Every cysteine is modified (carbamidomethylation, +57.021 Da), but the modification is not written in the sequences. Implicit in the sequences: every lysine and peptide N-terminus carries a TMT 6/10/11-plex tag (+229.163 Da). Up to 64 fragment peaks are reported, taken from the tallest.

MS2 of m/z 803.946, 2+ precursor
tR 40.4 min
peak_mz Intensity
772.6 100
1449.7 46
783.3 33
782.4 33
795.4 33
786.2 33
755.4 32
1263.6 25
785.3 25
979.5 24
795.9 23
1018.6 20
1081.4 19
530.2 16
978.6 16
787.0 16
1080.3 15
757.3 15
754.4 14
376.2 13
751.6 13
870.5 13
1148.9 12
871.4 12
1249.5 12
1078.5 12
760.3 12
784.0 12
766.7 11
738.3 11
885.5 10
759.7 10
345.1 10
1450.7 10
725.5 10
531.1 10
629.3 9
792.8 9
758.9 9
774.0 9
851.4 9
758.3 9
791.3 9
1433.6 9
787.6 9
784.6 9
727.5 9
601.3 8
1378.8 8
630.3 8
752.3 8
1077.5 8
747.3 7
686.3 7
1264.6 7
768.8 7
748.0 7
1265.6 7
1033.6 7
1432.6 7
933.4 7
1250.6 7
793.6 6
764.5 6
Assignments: 978.6 -> y9, 1077.5 -> y10, 345.1 -> b1, 530.2 -> b3, 629.3 -> b4, 686.3 -> b5, 757.3 -> b6, 870.5 -> b7, 1432.6 -> b12, 601.3 -> a4, 795.4 -> precursor-H2O(2+), 758.3 -> b6+i
Leading candidate: DGQVGAIFNTVTR
Certainty: high
Formula: C67[13C]4H116N19[15N]O22
Explained intensity: 16%
Backbone bonds with an ion: 7 of 12
From protein: Periplasmic beta-glucosidase (bglX, P33363)
Measured neutral mass: 1605.877 Da

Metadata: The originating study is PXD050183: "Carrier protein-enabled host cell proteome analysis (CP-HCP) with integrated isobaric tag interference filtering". Sample: Escherichia coli. Sample conditions: strain: DH5-alpha; material: cell lysate digest; medium: LB broth. Enzymatic digestion was performed using trypsin. Fragment spectra were generated by CID and measured on Orbitrap Fusion. Low-resolution MS/MS; allow 0.5 m/z on fragment masses.